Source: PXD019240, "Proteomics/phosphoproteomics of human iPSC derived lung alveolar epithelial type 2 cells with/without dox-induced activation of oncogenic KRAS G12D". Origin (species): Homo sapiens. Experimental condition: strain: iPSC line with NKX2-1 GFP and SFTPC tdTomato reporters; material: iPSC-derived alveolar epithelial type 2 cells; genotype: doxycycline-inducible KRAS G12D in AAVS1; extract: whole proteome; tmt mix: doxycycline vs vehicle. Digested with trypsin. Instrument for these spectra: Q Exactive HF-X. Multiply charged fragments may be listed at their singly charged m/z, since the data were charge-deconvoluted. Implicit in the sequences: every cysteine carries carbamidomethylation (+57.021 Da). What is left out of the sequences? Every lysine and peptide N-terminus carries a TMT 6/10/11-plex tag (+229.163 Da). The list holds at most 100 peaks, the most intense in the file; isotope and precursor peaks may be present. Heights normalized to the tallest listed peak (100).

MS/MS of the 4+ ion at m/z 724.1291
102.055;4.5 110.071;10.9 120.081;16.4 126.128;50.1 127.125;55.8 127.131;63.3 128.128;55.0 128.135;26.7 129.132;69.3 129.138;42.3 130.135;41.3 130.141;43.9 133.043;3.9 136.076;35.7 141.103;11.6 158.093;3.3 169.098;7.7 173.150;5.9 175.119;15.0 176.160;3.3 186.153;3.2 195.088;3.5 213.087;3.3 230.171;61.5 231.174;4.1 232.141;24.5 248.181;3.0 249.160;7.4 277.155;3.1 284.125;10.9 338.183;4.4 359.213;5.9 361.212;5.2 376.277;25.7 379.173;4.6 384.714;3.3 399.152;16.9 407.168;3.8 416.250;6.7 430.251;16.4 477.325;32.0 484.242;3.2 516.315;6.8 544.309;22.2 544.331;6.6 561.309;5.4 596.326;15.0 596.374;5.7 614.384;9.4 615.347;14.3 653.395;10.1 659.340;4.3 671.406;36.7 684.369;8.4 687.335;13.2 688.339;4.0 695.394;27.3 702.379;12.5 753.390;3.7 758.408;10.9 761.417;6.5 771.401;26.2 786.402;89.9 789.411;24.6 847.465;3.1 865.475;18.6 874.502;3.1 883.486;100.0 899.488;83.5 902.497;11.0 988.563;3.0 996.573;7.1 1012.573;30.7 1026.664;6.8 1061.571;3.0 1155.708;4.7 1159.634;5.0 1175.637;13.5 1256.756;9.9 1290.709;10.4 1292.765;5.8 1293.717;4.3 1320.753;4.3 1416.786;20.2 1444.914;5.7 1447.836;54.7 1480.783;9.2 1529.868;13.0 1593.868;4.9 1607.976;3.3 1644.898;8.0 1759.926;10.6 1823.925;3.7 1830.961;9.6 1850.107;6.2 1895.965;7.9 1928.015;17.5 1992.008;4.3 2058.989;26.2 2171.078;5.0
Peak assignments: 175.119 y1 | 1320.753 y9 | 1480.783 y10 | 1593.868 y11 | 1823.925 y13 | 1992.008 y15 | 416.250 b1 | 544.309 b2 | 615.347 b3 | 702.379 b4 | 789.411 b5 | 902.497 b6 | 158.093 y1-NH3 | 1026.664 y7-CH4SO | 1155.708 y8-CH4SO | 1256.756 y9-CH4SO | 1416.786 y10-CH4SO | 1529.868 y11-CH4SO | 1644.898 y12-CH4SO | 1759.926 y13-CH4SO | 1830.961 y14-CH4SO | 1928.015 y15-CH4SO | 684.369 b4-H2O | 771.401 b5-H2O | 516.315 a2 | 761.417 a5 | 874.502 a6 | 102.055 imm(E) | 133.043 imm(C(cam)) | 230.171 intact tag | 126.128 tag reporter | 127.125 tag reporter | 127.131 tag reporter | 128.128 tag reporter | 128.135 tag reporter | 129.132 tag reporter | 129.138 tag reporter | 130.135 tag reporter | 130.141 tag reporter | 231.174 intact tag isotope
Shortlist:
1. WQASSLPADDLCTENAIM[Oxidation]LKR (strong)
Modified residues: oxidation on M18 | Elemental formula: C119[13C]8H207N31[15N]2O39S2 | Calculated monoisotopic mass: 2892.4879 Da | Intensity explained: 47% | Bond coverage: 11 of 20 | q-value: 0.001 | Protein's organism: Homo sapiens | Measured neutral mass: 2892.487 Da | Residues whose order the peaks leave open: P7-A8, T13-K20